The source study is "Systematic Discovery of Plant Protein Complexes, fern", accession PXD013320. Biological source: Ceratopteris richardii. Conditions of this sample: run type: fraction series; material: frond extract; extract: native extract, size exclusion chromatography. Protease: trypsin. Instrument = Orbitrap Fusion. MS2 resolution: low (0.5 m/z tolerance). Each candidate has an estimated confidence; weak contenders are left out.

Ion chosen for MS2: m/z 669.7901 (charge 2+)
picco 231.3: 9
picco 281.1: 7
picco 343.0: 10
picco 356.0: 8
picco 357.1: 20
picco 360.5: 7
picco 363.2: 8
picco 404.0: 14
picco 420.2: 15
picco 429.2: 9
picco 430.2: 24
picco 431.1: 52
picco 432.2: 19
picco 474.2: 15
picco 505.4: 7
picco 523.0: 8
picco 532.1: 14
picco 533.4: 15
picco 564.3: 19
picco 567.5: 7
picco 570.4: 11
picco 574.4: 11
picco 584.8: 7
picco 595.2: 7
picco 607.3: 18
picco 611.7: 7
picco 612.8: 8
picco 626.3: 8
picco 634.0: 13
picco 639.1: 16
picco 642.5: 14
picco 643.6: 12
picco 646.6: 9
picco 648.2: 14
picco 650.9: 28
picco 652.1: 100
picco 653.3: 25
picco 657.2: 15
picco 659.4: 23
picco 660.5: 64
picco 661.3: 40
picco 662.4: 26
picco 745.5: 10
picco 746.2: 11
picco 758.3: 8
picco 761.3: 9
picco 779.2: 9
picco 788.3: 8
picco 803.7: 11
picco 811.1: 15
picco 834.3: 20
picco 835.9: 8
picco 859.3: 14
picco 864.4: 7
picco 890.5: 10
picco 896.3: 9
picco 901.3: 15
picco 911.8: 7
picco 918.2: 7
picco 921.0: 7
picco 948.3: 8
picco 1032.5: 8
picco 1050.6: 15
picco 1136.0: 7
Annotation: y3 +MNR = 420.2; y4 +I = 533.4; y7 +GDE = 834.3; y8 +N = 948.3; y9++ +N = 532.1; b4 = 505.4; b9 = 1050.6; b6-H2O = 659.4; b7-H2O = 788.3; b8-H2O = 901.3; b9-H2O = 1032.5; a3 = 363.2; prec-H2O++ = 660.5
Candidate sequences:
* EFNNGDEIMNR (prob. 99%)
Calculated mass: 1337.5670 Da | Mass error: -1.0 ppm | Backbone bonds with an ion: 6 of 10 | Organism: Ceratopteris richardii | Neutral mass: 1337.566 Da | Residues whose order the peaks leave open: E1-F2, G5-E7, N10-R11